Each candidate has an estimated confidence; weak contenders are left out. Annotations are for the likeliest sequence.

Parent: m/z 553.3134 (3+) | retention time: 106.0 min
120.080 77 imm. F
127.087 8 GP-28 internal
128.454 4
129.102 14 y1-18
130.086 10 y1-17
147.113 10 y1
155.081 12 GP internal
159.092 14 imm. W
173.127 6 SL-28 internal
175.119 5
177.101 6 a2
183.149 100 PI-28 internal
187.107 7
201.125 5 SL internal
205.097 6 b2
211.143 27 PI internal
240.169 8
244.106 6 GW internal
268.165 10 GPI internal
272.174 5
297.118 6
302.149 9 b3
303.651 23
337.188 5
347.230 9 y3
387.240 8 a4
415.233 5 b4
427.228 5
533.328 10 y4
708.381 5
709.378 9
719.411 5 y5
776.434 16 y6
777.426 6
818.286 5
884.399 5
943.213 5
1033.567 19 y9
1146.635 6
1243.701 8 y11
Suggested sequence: FGPIPLGSLGWK(cm)TVK (more likely than not, 75%)

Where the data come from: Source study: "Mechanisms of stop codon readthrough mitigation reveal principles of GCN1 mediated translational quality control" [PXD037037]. Species listed for the study: Caenorhabditis elegans and Homo sapiens. The protease here was trypsin. Peptides were fragmented with HCD and the spectra were recorded on Q Exactive HF.